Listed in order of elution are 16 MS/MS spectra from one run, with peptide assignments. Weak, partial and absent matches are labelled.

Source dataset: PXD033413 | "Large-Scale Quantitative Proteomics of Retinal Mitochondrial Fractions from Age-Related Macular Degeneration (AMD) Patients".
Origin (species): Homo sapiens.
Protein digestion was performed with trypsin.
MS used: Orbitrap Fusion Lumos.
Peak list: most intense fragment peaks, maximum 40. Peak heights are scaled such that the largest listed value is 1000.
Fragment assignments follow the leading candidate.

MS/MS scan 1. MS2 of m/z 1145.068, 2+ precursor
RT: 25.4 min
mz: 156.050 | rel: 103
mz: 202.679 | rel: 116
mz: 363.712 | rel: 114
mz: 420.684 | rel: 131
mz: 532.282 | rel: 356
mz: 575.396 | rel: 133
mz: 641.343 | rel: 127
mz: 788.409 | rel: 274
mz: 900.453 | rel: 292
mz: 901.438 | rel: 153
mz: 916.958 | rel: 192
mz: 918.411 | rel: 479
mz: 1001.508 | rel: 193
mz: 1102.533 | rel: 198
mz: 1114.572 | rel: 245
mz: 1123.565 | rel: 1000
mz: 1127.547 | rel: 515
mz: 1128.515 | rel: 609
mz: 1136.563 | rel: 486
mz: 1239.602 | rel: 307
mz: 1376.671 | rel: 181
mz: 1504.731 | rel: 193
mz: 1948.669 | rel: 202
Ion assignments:
y6 532.282
y10 900.453
y11 +T 1001.508
y12 +T 1102.533
y13 +H 1239.602
y14 +H 1376.671
y16 +GA 1504.731
precursor-NH3 2+ 1136.563
Candidate peptides:
  VAERSQ(deam)LGAHHTTPVGDGAAGTR [80%]
  VAERSQLGAHHTTPVGDGAAGTR selected as M+1 [10%]
Either deamidation, or the instrument picked a heavier isotope.

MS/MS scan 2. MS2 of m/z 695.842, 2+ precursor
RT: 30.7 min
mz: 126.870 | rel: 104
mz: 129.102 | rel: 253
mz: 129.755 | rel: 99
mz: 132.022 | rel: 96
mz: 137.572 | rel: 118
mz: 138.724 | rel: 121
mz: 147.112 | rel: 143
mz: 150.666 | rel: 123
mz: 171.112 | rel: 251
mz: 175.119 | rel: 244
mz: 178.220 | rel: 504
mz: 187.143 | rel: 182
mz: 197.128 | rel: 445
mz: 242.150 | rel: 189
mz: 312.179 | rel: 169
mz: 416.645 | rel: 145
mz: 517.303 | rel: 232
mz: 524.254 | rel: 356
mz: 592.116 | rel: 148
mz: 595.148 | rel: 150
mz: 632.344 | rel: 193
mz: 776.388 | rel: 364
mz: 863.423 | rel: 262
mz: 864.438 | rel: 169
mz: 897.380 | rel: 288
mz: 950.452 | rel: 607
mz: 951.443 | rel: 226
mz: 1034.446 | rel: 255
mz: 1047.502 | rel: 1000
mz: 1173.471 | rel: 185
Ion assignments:
y1 +R 175.119
y5 517.303
y6 +D 632.344
y8 +GS 776.388
y9 +S 863.423
y10 +S 950.452
y11 +P 1047.502
y11 2+ 524.254
b2-H2O 197.128
a2 187.143
Candidate peptides:
  LTEPSSGSDAASIR [99%]
Formula: C56H95N17O24
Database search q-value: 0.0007

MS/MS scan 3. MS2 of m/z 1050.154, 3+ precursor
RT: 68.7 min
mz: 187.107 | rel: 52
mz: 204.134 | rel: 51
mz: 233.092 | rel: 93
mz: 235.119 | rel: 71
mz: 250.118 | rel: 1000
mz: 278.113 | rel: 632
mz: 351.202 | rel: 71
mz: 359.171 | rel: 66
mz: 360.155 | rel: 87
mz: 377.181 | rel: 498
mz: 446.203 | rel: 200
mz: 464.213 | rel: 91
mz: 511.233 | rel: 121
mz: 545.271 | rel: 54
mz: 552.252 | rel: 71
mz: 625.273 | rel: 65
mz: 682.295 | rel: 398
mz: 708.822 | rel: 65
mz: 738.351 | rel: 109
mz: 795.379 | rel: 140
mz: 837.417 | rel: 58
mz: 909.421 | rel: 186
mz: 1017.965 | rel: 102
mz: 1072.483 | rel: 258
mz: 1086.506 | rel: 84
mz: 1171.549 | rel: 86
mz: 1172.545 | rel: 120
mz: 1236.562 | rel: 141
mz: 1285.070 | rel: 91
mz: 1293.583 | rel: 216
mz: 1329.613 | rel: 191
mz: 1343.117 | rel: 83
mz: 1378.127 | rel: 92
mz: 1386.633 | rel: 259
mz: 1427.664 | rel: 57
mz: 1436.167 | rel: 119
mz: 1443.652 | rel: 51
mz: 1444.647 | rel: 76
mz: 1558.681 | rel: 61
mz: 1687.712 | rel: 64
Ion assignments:
y2 +GK 204.134
y3 +F 351.202
y4 +C(cam) 511.233
y5 +N 625.273
y6 +G 682.295
y7 +I 795.379
y8 +N 909.421
y9 +Y 1072.483
y10 +V 1171.549
y12 +GT 1329.613
y13 +D 1444.647
y14 +N 1558.681
y15 +E 1687.712
y18 2+ +PHI 1017.965
y19 2+ +H 1086.506
y21 2+ +TA 1172.545
y23 2+ +GA 1236.562
y24 2+ +N 1293.583
y25 2+ +V 1343.117
y26 2+ +S 1386.633
y27 2+ +V 1436.167
b2 +NY 278.113
b3 +V 377.181
b4 +S 464.213
y2-NH3 187.107
y24-NH3 2+ 1285.070
y26-NH3 2+ 1378.127
y27-NH3 2+ 1427.664
b3-H2O 359.171
b3-NH3 360.155
b4-H2O 446.203
b5-H2O 545.271
a2 250.118
int(HP) 235.119
Candidate peptides:
  NYVSVNGATAHPHIENDGTVYNIGNC(cam)FGK [99%]
Formula: C136H202N40O45S
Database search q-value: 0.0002

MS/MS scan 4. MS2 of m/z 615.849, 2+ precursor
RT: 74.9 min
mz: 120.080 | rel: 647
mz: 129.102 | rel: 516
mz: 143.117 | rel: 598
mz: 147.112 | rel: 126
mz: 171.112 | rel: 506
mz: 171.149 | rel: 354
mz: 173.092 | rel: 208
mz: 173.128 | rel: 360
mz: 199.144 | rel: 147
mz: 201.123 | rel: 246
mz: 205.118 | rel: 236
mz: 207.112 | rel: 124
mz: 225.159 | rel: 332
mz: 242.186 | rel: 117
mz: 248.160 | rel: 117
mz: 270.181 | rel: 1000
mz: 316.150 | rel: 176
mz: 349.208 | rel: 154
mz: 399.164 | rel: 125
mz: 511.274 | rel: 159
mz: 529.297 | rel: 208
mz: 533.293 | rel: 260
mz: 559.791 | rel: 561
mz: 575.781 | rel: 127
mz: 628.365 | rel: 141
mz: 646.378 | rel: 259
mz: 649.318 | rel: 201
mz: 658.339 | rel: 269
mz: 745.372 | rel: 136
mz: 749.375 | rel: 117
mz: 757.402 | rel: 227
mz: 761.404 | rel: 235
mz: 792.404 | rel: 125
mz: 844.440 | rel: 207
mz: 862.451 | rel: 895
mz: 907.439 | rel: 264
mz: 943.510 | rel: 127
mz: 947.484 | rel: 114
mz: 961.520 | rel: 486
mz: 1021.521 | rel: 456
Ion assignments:
y2 +SV 205.118
y5 +KAE 533.293
y6 +L 646.378
y7 +D 761.404
y8 +T 862.451
y9 +V 961.520
b2 +GL 171.112
b3 +V 270.181
y3-H2O 316.150
y6-H2O 628.365
y8-H2O 844.440
y9-H2O 943.510
a2 143.117
a3 242.186
int(VV-CO) 171.149
int(VT-CO) 173.128
int(VV) 199.144
int(VT) 201.123
Candidate peptides:
  GLVVTDLKAESV [99%]
Formula: C54H95N13O19
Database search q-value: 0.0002

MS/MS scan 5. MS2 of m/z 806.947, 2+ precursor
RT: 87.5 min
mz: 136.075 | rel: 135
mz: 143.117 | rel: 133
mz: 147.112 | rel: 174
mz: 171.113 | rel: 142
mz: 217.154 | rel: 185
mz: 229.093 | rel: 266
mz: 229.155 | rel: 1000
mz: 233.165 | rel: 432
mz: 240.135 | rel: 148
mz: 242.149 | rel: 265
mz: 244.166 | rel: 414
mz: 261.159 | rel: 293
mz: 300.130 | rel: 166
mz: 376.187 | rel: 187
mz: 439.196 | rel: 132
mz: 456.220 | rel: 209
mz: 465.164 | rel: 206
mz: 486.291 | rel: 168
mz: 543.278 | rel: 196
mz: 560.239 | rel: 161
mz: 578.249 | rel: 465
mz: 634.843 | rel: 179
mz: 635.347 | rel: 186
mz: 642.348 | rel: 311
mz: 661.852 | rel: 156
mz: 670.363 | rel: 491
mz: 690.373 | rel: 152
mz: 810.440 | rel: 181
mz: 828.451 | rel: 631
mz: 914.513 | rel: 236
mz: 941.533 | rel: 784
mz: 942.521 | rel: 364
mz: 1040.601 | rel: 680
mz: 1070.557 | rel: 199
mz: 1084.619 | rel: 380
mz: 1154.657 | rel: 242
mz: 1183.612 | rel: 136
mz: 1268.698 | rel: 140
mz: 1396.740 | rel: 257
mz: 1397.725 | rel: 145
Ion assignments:
y2 +VV 217.154
b5 543.278
b6 +V 642.348
b8 +SV 828.451
b9 +L 941.533
b10 +V 1040.601
b11 +N 1154.657
b12 +N 1268.698
b12 2+ 634.843
b13 2+ +A 670.363
b14 +G 1396.740
b2-H2O 240.135
b8-H2O 810.440
b13-NH3 2+ 661.852
b14-NH3 2+ 690.373
int(NN) 229.093
int(NNA) 300.130
b12 2+ M+1 635.347
Candidate peptides:
  KEVGEVSVLVNNAGVV [99%]
Formula: C70H121N19O24
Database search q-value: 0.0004

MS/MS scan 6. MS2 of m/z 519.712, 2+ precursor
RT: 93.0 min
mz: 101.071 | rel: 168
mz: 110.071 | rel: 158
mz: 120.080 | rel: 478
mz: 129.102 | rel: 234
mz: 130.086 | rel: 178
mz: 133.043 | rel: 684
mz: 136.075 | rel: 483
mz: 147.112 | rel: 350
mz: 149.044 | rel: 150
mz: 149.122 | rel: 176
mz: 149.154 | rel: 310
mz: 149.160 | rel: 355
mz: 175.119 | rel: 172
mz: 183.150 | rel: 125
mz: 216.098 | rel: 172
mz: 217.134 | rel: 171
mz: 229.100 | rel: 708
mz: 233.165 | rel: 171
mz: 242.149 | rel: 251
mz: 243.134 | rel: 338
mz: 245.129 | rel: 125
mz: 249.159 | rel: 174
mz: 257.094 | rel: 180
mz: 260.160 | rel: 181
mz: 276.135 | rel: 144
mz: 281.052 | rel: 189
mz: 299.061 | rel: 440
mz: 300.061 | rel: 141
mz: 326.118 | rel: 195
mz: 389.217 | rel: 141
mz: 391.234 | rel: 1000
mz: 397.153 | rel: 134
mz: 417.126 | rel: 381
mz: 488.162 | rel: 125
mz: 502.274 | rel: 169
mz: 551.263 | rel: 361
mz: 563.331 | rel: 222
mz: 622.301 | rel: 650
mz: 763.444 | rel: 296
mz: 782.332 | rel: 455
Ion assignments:
y1 +K 147.112
y3 +PF 391.234
y4 +C(cam) 551.263
y4 2+ 276.135
y5 +A 622.301
y6 +C(cam) 782.332
b2 +C(pyrocam)L 257.094
b3 +C(cam) 417.126
b4 +A 488.162
y1-H2O 129.102
y1-NH3 130.086
a2 229.100
int(PF-CO) 217.134
int(PF) 245.129
imm F 120.080
imm C(cam) 133.043
Candidate peptides:
  C(pyrocam)LC(cam)AC(cam)PFK [75%]

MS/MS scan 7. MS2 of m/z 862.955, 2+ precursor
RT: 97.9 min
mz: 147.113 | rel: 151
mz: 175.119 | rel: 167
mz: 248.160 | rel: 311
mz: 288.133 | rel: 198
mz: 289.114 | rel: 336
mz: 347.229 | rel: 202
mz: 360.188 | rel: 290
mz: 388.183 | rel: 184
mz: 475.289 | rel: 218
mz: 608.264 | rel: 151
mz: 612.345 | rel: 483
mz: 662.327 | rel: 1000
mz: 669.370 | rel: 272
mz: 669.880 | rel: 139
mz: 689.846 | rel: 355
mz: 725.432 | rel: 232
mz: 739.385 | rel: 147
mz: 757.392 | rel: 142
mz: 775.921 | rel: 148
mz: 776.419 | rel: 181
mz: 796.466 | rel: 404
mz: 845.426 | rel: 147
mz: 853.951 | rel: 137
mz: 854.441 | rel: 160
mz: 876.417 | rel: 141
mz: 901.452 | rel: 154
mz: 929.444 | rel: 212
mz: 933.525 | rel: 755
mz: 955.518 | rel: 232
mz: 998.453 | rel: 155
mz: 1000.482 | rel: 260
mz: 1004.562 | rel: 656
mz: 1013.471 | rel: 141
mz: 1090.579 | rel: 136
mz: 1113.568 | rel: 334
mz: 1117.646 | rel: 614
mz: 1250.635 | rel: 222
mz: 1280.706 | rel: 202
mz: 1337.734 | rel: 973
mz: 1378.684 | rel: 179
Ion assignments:
y1 +K 147.113
y2 +T 248.160
y3 +V 347.229
y4 +Q 475.289
y5 +H 612.345
y6 +I 725.432
y7 +A 796.466
y8 +H 933.525
y9 +A 1004.562
y10 +L 1117.646
y11 +Y 1280.706
y12 +G 1337.734
y12 2+ 669.370
y14 2+ +NV 775.921
b3 +SSN 289.114
b4 +V 388.183
b6 +GY 608.264
b9 +LAH 929.444
b10 +A 1000.482
b11 +I 1113.568
b12 +H 1250.635
b13 +Q 1378.684
b13 2+ 689.846
b14 2+ +V 739.385
a4 360.188
a9 901.452
precursor-H2O 2+ 853.951
precursor-NH3 2+ 854.441
y14 2+ M+1 776.419
Candidate peptides:
  SSNVGYLAHAIHQVTK [99%]
Formula: C76H121N23O23
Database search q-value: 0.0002

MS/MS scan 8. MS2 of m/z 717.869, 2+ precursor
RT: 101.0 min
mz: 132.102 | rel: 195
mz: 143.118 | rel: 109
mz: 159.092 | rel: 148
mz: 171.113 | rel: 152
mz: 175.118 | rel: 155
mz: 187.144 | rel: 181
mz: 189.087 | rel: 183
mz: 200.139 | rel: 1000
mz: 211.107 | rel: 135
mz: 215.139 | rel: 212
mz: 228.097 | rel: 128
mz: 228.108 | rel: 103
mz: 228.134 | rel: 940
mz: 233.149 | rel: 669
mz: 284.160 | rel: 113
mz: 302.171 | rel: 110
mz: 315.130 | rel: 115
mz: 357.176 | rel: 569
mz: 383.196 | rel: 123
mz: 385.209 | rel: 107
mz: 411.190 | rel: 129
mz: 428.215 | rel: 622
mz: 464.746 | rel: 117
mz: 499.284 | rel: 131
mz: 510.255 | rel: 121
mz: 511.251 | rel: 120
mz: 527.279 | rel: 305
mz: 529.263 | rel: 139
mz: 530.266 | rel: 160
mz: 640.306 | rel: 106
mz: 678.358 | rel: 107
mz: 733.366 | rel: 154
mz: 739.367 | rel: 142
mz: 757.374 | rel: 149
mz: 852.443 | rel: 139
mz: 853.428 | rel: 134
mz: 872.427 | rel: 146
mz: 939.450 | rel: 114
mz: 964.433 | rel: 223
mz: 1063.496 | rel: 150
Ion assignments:
y1 +I 132.102
y2 +T 233.149
y7 678.358
b2 +NL 228.134
b3 +E 357.176
b4 +A 428.215
b5 +V 527.279
b7 +ET 757.374
y2-H2O 215.139
y3-H2O 302.171
b2-NH3 211.107
b4-NH3 411.190
b5-NH3 510.255
b7-H2O 739.367
b8-H2O 852.443
b8-NH3 853.428
a2 200.139
a5 499.284
int(AV-CO) 143.118
int(AV) 171.113
int(ST) 189.087
Candidate peptides:
  NLEAVETLGSTSTI [99%]
Formula: C60H103N15O25
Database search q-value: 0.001

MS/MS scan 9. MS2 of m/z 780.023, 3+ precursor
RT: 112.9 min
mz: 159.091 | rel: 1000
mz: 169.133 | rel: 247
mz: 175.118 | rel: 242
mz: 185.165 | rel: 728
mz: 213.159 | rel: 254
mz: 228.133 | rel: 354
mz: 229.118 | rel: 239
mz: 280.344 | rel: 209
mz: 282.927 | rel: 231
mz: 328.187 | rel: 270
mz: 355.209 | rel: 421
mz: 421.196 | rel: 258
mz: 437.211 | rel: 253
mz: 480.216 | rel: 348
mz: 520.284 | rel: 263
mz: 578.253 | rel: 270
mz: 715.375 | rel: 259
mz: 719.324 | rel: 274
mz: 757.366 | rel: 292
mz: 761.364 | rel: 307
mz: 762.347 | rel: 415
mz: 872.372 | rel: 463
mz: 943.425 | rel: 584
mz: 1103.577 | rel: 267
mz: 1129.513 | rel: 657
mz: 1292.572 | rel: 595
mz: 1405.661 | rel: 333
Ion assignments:
y3 +HAK 355.209
y6 +WDT 757.366
y8 +AD 943.425
y9 +W 1129.513
y10 +Y 1292.572
y11 +L 1405.661
b2 +VL 213.159
b3 +D 328.187
a2 185.165
int(LD) 229.118
int(PC(cam)QGYL) 719.324
imm W 159.091
Candidate peptides:
  VLDPC(cam)QGYLYWADWDTHAK [90%]
Formula: C108H148N26O31S
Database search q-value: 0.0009

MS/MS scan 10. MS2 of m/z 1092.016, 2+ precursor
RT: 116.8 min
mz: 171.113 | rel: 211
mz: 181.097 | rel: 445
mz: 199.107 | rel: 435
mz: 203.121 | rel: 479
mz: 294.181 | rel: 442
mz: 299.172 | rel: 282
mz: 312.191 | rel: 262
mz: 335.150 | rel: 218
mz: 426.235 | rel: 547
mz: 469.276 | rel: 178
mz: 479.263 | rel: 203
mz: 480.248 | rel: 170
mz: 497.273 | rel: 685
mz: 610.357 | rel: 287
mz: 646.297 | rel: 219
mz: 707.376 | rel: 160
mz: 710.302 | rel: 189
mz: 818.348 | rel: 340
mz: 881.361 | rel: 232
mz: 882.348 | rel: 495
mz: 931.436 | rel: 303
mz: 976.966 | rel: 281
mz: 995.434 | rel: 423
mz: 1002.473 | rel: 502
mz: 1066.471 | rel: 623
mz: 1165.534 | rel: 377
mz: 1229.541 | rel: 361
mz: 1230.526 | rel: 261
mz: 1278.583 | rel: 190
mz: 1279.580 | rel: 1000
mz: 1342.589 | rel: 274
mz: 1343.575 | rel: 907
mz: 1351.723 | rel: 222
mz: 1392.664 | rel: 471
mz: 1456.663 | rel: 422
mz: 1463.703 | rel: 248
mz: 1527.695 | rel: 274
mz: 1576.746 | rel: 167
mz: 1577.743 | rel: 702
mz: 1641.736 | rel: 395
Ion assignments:
y2 +C(cam)R 335.150
y5 +EM(ox)V 710.302
y7 +GN(deam) 882.348
y8 +L 995.434
y9 +A 1066.471
y10 +Y 1229.541
y11 +N 1343.575
y12 +I 1456.663
y13 +A 1527.695
y14 +N 1641.736
y17 2+ +PTI 976.966
y5-CH4SO 646.297
y7-CH4SO 818.348
y8-CH4SO 931.436
y9-CH4SO 1002.473
y10-CH4SO 1165.534
y11-CH4SO 1279.580
y12-CH4SO 1392.664
y13-CH4SO 1463.703
y14-CH4SO 1577.743
a2 203.121
int(PTI-H2O) 294.181
int(INA) 299.172
int(PTI) 312.191
int(PTIN) 426.235
int(PTINA) 497.273
int(PTINAI) 610.357
Candidate peptides:
  MVPTINAINYALGN(deam)EM(ox)VC(cam)R [95%]
Formula: C92H151N25O30S3

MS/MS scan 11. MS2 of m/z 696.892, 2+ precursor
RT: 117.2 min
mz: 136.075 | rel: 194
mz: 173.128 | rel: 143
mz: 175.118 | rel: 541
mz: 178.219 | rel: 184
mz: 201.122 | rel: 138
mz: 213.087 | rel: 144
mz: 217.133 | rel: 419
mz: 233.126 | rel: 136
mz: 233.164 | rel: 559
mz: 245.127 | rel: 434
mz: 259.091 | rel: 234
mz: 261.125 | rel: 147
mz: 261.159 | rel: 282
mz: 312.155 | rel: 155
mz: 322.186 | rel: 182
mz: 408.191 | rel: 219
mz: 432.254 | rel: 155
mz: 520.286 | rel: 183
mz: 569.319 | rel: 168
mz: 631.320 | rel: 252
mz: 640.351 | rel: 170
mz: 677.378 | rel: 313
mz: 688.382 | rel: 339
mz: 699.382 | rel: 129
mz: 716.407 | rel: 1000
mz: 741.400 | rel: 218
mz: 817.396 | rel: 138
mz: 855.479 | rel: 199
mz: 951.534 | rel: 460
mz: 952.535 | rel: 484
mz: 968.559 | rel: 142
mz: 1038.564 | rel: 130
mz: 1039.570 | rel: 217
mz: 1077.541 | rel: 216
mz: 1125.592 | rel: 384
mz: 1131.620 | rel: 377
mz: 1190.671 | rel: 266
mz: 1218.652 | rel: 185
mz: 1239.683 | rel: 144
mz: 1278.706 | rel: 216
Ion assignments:
y1 +R 175.118
y6 716.407
b2 +PF 245.127
b3 +Y 408.191
b5 +LR 677.378
b10 1218.652
y6-NH3 699.382
y7-NH3 855.479
y8-NH3 968.559
y9-NH3 1131.620
y10-NH3 1278.706
a2 217.133
a10 1190.671
precursor-NH3 2+ 688.382
int(FL-CO) 233.164
int(FL) 261.159
imm Y 136.075
Candidate peptides:
  PFYLRPPSFLR [75%]

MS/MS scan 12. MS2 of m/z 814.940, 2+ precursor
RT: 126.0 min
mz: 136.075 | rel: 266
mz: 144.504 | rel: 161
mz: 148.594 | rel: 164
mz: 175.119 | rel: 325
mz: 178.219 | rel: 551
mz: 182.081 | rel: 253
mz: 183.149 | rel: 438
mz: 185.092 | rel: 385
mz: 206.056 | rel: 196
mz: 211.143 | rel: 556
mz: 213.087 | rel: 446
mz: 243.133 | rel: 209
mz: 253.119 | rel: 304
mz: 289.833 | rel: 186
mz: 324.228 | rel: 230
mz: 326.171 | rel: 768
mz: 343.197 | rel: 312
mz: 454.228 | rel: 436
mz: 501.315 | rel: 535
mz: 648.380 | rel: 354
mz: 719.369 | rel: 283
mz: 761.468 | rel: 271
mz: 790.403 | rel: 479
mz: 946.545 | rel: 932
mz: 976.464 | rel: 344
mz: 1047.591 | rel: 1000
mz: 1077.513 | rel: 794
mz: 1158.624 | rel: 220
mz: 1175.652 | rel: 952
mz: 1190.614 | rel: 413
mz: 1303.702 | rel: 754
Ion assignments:
y1 +R 175.119
y5 501.315
y6 +F 648.380
y7 +L 761.468
y9 +GQ 946.545
y10 +T 1047.591
y11 +Q 1175.652
y12 +Q 1303.702
b2 +DP 213.087
b3 +L 326.171
b4 +Q 454.228
y11-NH3 1158.624
a2 185.092
int(PL-CO) 183.149
int(PL) 211.143
Candidate peptides:
  DPLQQTGQLFGGLVR [99%]
Formula: C72H117N21O22
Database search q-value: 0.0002

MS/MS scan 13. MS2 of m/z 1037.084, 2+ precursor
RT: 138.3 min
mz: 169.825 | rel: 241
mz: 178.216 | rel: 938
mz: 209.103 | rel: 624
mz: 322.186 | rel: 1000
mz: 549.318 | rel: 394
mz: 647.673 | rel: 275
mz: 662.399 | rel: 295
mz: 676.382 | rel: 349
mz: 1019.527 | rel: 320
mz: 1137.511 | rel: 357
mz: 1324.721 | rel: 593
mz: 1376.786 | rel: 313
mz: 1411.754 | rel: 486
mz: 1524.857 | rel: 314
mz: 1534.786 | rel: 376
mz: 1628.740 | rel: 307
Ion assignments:
y5 676.382
y12 1411.754
y13 +I 1524.857
b2 +AH 209.103
b3 +I 322.186
b5 +LN 549.318
b6 +I 662.399
Candidate peptides:
  AHILNISPPLNLNPVWFK [90%]
Formula: C100H153N25O23
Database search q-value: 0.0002

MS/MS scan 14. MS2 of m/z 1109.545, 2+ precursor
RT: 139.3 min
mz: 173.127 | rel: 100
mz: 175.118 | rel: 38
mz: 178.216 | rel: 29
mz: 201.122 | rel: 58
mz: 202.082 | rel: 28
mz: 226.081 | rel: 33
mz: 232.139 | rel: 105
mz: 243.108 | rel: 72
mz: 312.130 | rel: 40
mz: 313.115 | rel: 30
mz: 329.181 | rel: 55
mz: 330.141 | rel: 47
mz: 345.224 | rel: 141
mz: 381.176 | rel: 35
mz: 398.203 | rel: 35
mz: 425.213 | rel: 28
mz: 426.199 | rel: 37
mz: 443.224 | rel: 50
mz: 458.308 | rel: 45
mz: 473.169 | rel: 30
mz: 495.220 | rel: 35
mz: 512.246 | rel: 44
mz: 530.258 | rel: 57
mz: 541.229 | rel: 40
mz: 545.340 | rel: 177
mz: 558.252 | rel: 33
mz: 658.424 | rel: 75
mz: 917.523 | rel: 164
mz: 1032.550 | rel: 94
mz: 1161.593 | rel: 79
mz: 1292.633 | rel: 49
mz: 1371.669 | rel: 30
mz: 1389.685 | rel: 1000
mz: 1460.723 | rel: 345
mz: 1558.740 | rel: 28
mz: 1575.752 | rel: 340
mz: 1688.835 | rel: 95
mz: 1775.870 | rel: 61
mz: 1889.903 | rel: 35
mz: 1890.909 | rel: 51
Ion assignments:
y1 +R 175.118
y2 +G 232.139
y3 +L 345.224
y4 +I 458.308
y5 +S 545.340
y6 +I 658.424
y8 +C(cam)V 917.523
y9 +D 1032.550
y10 +E 1161.593
y11 +M 1292.633
y12 +P 1389.685
y13 +A 1460.723
y14 +D 1575.752
y15 +L 1688.835
y16 +S 1775.870
y17 +N 1889.903
b2 +SL 201.122
b3 +Q 329.181
b4 +N 443.224
b5 +S 530.258
y12-H2O 1371.669
b4-H2O 425.213
b4-NH3 426.199
b5-H2O 512.246
a2 173.127
int(NS) 202.082
int(QN) 243.108
int(QNS-H2O) 312.130
int(QNS) 330.141
int(PMED) 473.169
y17 M+1 1890.909
Candidate peptides:
  SLQNSLDAPMEDC(cam)VISILGR [99%]
Formula: C92H156N26O33S2
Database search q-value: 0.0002

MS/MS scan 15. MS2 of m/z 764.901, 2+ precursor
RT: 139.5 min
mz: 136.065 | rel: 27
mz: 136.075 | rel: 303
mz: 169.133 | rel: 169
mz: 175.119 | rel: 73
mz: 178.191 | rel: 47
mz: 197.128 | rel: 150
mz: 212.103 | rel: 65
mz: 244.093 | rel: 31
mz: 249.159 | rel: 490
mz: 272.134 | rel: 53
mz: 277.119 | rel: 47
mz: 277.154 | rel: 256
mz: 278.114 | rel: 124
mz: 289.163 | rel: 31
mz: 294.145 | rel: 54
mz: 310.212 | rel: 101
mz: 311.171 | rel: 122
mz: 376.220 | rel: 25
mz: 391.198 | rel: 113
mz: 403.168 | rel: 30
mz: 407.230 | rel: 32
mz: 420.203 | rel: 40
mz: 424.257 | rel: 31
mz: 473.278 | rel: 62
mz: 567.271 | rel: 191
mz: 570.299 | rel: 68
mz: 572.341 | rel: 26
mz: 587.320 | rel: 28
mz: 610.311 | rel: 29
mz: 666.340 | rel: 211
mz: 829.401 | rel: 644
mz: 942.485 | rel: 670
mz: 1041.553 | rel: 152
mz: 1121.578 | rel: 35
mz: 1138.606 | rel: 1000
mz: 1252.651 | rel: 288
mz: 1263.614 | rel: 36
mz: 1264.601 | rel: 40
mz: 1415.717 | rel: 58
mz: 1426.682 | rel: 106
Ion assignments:
y1 +R 175.119
y2 +N 289.163
y3 +M 420.203
y4 +F 567.271
y5 +V 666.340
y6 +Y 829.401
y7 +I 942.485
y8 +V 1041.553
y9 +P 1138.606
y10 +N 1252.651
y11 +Y 1415.717
b2 +IY 277.154
b3 +N 391.198
b5 +PV 587.320
y2-NH3 272.134
y9-NH3 1121.578
a2 249.159
int(PV-CO) 169.133
int(PV) 197.128
int(NP) 212.103
int(YN) 278.114
int(PVI) 310.212
int(NPV) 311.171
int(NPVI) 424.257
int(PVIY) 473.278
int(PVIYV) 572.341
imm Y 136.075
Candidate peptides:
  IYNPVIYVFMNR [99%]
Formula: C73H109N17O17S
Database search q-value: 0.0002

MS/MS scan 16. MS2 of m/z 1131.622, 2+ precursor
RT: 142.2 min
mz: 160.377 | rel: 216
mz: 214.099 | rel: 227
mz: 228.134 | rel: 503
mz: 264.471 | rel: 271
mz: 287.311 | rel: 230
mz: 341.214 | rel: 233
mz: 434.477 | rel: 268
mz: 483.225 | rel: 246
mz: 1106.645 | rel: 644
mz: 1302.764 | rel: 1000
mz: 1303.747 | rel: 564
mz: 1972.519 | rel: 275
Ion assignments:
y10 1106.645
y12 +PV 1302.764
b2 +LN 228.134
b3 +I 341.214
Candidate peptides:
  LNISSGSGMLPVPLLTIYSATK [60%]